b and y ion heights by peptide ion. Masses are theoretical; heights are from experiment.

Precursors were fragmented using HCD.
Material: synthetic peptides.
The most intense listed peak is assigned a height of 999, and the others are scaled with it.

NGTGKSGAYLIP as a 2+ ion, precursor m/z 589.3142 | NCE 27
116.071[959] = y1
229.155[191] = y2
273.119[48] = b3
418.698[197] = b9(2+)
458.236[59] = b5
475.241[235] = b10(2+)
836.390[462] = b9
949.474[999] = b10
1062.558[540] = b11
1063.578[195] = y11

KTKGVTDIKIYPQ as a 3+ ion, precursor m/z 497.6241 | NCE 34
147.076[483] = y1
230.150[96] = b2
244.129[999] = y2
257.671[14] = b5(2+)
308.195[26] = b6(2+)
358.245[89] = b3
365.708[84] = b7(2+)
407.193[109] = y3
415.266[23] = b4
422.250[28] = b8(2+)
486.298[112] = b9(2+)
514.335[82] = b5
542.840[157] = b10(2+)
615.382[89] = b6
624.372[255] = b11(2+)
631.361[41] = y11(2+)
648.372[101] = y5
672.898[61] = b12(2+)
681.885[33] = y12(2+)
730.409[171] = b7
761.456[38] = y6
843.493[222] = b8
876.483[28] = y7
971.588[51] = b9
977.530[13] = y8
1084.672[16] = b10

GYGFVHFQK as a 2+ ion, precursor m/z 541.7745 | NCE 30
147.113[162] = y1
221.092[270] = b2
275.171[77] = y2
278.114[235] = b3
280.153[26] = y4(2+)
329.687[40] = y5(2+)
403.221[81] = y6(2+)
422.240[258] = y3
425.182[59] = b4
431.732[401] = y7(2+)
468.722[26] = b8(2+)
513.264[131] = y8(2+)
524.250[180] = b5
559.299[390] = y4
658.367[347] = y5
661.309[77] = b6
805.436[143] = y6
808.378[65] = b7
862.457[999] = y7
936.436[69] = b8

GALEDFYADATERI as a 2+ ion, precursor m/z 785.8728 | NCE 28
129.066[29] = b2
242.150[405] = b3
288.203[95] = y2
371.193[176] = b4
417.246[90] = y3
486.219[143] = b5
518.293[204] = y4
589.330[332] = y5
633.288[172] = b6
704.357[514] = y6
720.326[22] = b13(2+)
721.844[47] = y12(2+)
775.394[999] = y7
796.351[93] = b7
867.388[50] = b8
938.458[999] = y8
982.415[21] = b9
1053.452[18] = b10
1085.526[551] = y9
1200.553[748] = y10
1329.596[360] = y11
1442.680[23] = y12

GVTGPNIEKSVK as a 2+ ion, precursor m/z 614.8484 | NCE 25
147.113[101] = y1
157.097[90] = b2
246.181[25] = y2
258.145[82] = b3
315.166[15] = b4
333.213[38] = y3
457.769[126] = y8(2+)
461.308[66] = y4
486.280[317] = y9(2+)
536.803[999] = y10(2+)
586.338[32] = y11(2+)
590.351[49] = y5
639.346[14] = b7
703.435[16] = y6
768.389[13] = b8
817.478[16] = y7
914.531[190] = y8
971.552[170] = y9
983.516[30] = b10
1072.600[155] = y10
1082.584[115] = b11

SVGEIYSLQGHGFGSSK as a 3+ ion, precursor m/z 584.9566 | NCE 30
147.113[97] = y1
187.108[435] = b2
234.145[41] = y2
244.129[106] = b3
321.177[26] = y3
373.172[107] = b4
378.198[67] = y4
388.688[14] = y8(2+)
452.717[29] = y9(2+)
486.256[35] = b5
509.259[88] = y10(2+)
525.267[38] = y5
552.775[235] = y11(2+)
582.288[173] = y6
634.307[571] = y12(2+)
649.319[27] = b6
690.849[294] = y13(2+)
719.347[88] = y7
755.370[82] = y14(2+)
776.369[218] = y8
783.881[999] = y15(2+)
904.427[116] = y9
1017.511[73] = y10
1104.543[131] = y11
1267.607[69] = y12

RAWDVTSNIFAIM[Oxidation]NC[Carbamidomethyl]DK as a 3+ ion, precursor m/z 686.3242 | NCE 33
147.113[151] = y1
262.140[55] = y2
365.188[95] = b6(2+)
398.670[56] = y6(2+)
414.225[36] = b3
422.170[101] = y3
522.267[123] = b9(2+)
529.252[318] = b4
536.213[147] = y4
628.320[327] = b5
683.249[303] = y5
729.368[176] = b6
796.333[267] = y6
816.400[172] = b7
867.370[371] = y7
930.443[999] = b8
1014.438[360] = y8
1043.527[284] = b9
1190.595[39] = b10
1261.632[66] = b11